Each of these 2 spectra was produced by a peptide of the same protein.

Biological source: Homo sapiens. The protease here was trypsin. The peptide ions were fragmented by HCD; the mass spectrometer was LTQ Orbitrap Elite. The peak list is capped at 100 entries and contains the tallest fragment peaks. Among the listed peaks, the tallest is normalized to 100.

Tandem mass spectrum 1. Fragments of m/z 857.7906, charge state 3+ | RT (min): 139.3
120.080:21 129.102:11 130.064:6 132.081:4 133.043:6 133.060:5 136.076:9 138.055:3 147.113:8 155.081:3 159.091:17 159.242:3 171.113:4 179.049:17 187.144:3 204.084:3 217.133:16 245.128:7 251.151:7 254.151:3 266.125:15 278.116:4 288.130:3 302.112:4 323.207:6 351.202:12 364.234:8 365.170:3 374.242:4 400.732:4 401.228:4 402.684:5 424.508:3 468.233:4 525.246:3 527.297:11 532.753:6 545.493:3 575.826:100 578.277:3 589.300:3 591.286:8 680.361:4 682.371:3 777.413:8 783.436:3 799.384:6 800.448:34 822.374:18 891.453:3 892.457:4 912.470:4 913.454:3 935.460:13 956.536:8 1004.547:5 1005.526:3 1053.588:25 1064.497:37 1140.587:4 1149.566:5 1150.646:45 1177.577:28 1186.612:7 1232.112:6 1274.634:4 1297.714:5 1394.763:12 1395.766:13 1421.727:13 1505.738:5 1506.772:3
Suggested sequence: HQPDISSGLELPFPPGVPTLDNIK - high
Labelled peaks:
y11++: 575.83
y11: 1150.65
b10: 1064.50
y7: 800.45
b11: 1177.58
y10: 1053.59
immonium F: 120.08
b8: 822.37
int PF-CO: 217.13
b2: 266.13
b9: 935.46
y13 iso1: 1395.77
b13: 1421.73
int PPGV: 351.20
y13: 1394.76
y10++: 527.30
y1-H2O: 129.10
b5: 591.29
y1: 147.11
y9: 956.54
int PF: 245.13
b10++: 532.75
b8-H2O++: 402.68
y12: 1297.71
y3: 374.24
b9++: 468.23
int GL: 171.11
b12: 1274.63
y7++: 400.73
b11++: 589.30
int PGV: 254.15
int PG: 155.08
y7-NH3: 783.44

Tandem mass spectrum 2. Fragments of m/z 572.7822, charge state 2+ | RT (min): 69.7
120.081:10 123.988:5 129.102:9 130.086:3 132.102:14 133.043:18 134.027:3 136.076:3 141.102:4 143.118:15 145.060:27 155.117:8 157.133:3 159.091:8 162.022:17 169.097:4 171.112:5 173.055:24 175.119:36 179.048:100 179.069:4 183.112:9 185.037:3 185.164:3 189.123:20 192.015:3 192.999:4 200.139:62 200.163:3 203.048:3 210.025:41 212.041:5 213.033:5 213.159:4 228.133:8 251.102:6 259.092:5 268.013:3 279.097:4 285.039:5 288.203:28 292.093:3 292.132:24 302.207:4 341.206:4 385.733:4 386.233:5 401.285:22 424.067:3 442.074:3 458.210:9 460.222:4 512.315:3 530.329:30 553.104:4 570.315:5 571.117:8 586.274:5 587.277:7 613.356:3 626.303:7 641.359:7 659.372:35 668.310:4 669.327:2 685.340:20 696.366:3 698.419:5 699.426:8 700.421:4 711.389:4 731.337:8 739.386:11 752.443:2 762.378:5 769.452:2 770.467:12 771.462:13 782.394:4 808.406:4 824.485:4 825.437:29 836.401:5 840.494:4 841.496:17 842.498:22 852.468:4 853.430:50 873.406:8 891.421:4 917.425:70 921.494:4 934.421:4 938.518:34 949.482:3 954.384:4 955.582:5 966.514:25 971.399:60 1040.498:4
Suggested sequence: NIWRDPALC[+57.0215] - high
Labelled peaks:
y1: 179.05
y7: 917.43
a2: 200.14
b7: 853.43
a8: 938.52
a7: 825.44
b8: 966.51
y2: 292.13
b5: 685.34
immonium C(cam): 133.04
int WRD: 458.21
b2: 228.13
immonium W: 159.09
b7-NH3: 836.40
b4: 570.32
b5-NH3: 668.31
y4: 460.22
b6: 782.39
b8-NH3: 949.48

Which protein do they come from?
Extracellular matrix protein 1 (ECM1, Q16610).

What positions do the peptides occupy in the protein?
HQPDISSGLELPFPPGVPTLDNIK (287-310), NIWRDPALC (478-486).

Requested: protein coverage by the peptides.
Coverage 6% (33/540 residues).